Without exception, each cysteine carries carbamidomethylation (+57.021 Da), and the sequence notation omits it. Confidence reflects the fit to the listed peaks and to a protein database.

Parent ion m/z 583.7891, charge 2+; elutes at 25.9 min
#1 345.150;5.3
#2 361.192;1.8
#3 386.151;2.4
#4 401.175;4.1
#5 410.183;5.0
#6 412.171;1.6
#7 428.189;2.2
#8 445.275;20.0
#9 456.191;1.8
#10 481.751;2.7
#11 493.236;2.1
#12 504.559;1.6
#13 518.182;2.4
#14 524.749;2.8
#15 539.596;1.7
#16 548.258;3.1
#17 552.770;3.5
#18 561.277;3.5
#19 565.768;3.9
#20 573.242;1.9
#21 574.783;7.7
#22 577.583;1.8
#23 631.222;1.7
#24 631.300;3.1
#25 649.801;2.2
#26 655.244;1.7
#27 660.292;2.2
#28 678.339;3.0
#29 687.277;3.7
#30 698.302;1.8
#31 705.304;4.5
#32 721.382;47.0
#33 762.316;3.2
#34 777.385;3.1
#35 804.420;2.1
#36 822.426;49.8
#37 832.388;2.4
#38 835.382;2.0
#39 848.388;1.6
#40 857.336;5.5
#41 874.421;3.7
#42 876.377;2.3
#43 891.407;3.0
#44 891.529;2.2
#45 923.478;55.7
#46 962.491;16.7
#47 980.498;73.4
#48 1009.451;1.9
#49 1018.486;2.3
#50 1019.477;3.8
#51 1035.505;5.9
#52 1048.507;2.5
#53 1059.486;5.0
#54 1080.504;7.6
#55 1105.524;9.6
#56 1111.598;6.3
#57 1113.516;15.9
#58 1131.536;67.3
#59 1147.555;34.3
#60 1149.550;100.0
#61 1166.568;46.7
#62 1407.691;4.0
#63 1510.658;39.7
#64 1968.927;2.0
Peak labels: 445.275 (y(4)); 721.382 (y(6) +FE); 361.192 (y(6)^2); 822.426 (y(7) +T); 923.478 (y(8) +T); 980.498 (y(9) +G); 345.150 (b(3) +WGT); 804.420 (y(7)-18); 962.491 (y(9)-18); 481.751 (y(9)-18^2); 428.189 (b(4)-18); 874.421 (b(8)-18); 574.783 (precursor-18^2); 1166.568 (precursor)
Proposed peptide: WGTTFEGLQK, probability 99%
Mods: none
Molecular formula: C54H79N13O16
Precursor error: -11.2 ppm
Backbone bonds with an ion: 5 of 9
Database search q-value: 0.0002
Protein: Uncharacterized protein (PDIGIT_LOCUS4365, A0A9W4XH03)
Location: 242-251

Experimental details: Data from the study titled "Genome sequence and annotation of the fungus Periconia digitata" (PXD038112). Taxonomy: Periconia digitata. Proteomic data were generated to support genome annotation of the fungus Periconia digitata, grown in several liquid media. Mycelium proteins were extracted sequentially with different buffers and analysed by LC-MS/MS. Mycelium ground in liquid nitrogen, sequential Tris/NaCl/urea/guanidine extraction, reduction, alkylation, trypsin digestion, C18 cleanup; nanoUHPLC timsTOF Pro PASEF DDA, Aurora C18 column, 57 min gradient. Conditions of this sample: strain: Y3 (CNCM I-4278); material: mycelium. Digest: trypsin. Data acquired on timsTOF Pro.